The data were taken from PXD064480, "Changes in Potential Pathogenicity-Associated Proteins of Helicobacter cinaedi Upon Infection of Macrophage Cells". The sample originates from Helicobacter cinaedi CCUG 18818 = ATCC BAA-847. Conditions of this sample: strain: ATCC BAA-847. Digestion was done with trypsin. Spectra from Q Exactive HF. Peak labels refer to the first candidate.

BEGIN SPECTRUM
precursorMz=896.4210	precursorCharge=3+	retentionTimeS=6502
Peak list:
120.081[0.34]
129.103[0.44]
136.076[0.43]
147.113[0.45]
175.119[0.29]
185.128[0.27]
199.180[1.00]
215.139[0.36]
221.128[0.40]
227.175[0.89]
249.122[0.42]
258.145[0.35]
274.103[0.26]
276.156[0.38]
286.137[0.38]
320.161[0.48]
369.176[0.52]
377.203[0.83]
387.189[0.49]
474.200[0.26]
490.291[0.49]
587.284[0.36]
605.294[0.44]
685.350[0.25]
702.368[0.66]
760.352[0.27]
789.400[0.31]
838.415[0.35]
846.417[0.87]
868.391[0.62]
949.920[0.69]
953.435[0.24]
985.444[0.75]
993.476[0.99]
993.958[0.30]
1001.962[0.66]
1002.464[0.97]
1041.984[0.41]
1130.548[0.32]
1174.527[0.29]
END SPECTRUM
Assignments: 993.476 is y9, 846.417 is y8, 377.203 is y3, 985.444 is y19 2+, 949.920 is b19 2+, 702.368 is y6, 868.391 is y17 2+, 369.176 is b4-H2O, 490.291 is y4, 387.189 is b4, 320.161 is int TFA, 147.113 is y1, 605.294 is b6, 129.103 is y1-H2O, 136.076 is imm(Y), 249.122 is int TF, 1041.984 is b21 2+, 221.128 is int TF-CO, 276.156 is y2, 286.137 is b3, 587.284 is b6-H2O, 215.139 is int IT, 258.145 is a3, 120.081 is imm(F), 1130.548 is y10, 789.400 is b8, 185.128 is int AL, 760.352 is y15 2+, 274.103 is int ESG, 685.350 is y6-NH3
Putative peptide: GDITFALAYSESGSGTHFGSPDITEK
Conf.: confident, 99%
Molecular formula: C118H175N29O43
Monoisotopic mass: 2686.2399 Da
Bonds covered: 17 of 25
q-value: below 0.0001
Source protein: Acyl-CoA dehydrogenase (HCBAA847_0506, A0AAI8QGJ6)
Protein positions: 111-136
Order not fixed by the main ion series: G1-I3, F5-A6, S10-E11, S12-T16